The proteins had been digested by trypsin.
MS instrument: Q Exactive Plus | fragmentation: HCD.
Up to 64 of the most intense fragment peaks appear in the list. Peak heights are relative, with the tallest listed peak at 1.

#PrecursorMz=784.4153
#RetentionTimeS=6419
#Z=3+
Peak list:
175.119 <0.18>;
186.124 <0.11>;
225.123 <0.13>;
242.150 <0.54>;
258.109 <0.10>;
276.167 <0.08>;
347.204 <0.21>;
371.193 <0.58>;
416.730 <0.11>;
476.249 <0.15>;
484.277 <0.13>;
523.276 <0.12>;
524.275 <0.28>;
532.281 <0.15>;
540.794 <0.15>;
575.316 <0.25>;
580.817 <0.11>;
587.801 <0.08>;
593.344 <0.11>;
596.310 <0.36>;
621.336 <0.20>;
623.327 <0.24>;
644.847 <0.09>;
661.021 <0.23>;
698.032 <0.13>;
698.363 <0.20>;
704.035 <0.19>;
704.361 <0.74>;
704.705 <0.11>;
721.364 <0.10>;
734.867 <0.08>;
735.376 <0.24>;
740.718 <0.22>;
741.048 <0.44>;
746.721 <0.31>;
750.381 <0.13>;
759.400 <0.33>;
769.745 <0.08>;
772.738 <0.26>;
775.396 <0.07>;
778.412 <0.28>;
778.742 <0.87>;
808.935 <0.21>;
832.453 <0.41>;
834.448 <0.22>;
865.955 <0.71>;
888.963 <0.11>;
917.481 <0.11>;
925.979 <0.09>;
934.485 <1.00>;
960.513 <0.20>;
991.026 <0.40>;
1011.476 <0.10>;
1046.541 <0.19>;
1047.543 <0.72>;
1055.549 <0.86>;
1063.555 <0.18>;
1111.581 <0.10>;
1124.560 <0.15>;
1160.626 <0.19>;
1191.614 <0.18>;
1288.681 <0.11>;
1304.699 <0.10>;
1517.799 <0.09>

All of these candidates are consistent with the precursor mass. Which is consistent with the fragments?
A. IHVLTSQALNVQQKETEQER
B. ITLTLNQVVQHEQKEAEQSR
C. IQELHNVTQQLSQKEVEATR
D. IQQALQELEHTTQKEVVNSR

Answer: C
Matching the b and y ions to the spectrum gives 2 for A, 2 for B, 34 for C and 3 for D.

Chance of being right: 99%
Labelled peaks:
175.119 y1
225.123 b2-NH3
242.150 b2
258.109 internal QE
276.167 y2
347.204 y3
371.193 b3
416.730 y7²⁺
476.249 y4
484.277 b4
523.276 b9-H2O²⁺
524.275 y9²⁺
532.281 b9²⁺
575.316 y5
580.817 y10²⁺
587.801 b10-NH3²⁺
593.344 a5
596.310 b10²⁺
621.336 b5
644.847 y11²⁺
661.021 y17³⁺
704.035 y18³⁺
704.361 y6
735.376 b6
746.721 y19³⁺
759.400 y13²⁺
778.412 p-H2O³⁺
778.742 p-NH3³⁺
808.935 y14²⁺
832.453 y7
834.448 b7
865.955 y15²⁺
888.963 b15²⁺
917.481 b8-H2O
925.979 y16-NH3²⁺
934.485 y16²⁺
960.513 y8
991.026 y17²⁺
1047.543 y9
1055.549 y18²⁺
1063.555 b9
1160.626 y10
1191.614 b10
1288.681 y11
1304.699 b11
1517.799 y13